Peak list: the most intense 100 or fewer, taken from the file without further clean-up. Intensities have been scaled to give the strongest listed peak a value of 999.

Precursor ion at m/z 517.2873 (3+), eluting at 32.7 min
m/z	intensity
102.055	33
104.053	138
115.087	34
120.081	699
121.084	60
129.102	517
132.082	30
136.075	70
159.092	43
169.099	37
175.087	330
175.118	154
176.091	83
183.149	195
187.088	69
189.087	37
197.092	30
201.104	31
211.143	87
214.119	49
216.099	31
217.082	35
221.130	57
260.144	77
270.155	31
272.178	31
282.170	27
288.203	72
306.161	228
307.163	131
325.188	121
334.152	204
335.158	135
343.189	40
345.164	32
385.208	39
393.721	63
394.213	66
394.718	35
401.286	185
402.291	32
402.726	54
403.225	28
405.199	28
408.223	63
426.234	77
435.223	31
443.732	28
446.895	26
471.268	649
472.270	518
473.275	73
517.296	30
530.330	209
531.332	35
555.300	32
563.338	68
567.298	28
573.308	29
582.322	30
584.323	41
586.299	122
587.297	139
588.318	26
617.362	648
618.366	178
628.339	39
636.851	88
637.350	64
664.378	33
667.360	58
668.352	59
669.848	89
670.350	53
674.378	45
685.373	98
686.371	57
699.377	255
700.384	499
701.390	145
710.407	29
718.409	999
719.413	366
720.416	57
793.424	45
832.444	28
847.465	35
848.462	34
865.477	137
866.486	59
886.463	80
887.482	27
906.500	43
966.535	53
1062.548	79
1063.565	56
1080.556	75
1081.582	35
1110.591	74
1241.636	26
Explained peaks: E immonium (102.055), M immonium (104.053), F immonium (120.081), F immonium isotope (121.084), y1 (175.118), internal-PI-28 (183.149), internal-TS (189.087), internal-PI (211.143), internal-NT (216.099), internal-SE (217.082), b2 (260.144), y2 (288.203), internal-PIN (325.188), b6^2 (343.189), y3 (401.286), y3 isotope (402.291), internal-PINT (426.234), y4 (530.330), y4 isotope (531.332), b5-17 (567.298), b5 (584.323), y10-18^2 (588.318), y5 (617.362), y5 isotope (618.366), y11-18^2 (636.851), y11-18^2 isotope (637.350), b6-18 (667.360), b6-17 (668.352), b6 (685.373), b6 isotope (686.371), y6 (718.409), y6 isotope (719.413), y6 2nd isotope (720.416), b7 (832.444), y7-18 (847.465), y7-18 isotope (848.462), y7 (865.477), y7 isotope (866.486), y8 (966.535), y9-18 (1062.548), y9 (1080.556)
Shortlist:
1) MKPINTFTSELLR - 0.99
Mods: none; Precursor error: +4.3 ppm; Explained intensity: 49%; Backbone bonds with an ion: 10 of 12; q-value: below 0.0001; Protein's organism: Cellulophaga lytica; Precursor neutral mass: 1548.840 Da
Looks chimeric with: VNPMGFLETPYRK/3 at m/z 517.94, with b2 (214.119), y5 (664.378), y6 (793.424), y7 (906.500), y9 (1110.591), y10 (1241.636)

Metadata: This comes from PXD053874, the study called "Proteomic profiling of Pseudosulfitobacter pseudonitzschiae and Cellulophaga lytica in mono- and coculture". The study's record names Cellulophaga lytica and Pseudosulfitobacter pseudonitzschiae. The digest was prepared with trypsin. Fragmentation by HCD; spectra measured on Orbitrap Exploris 480.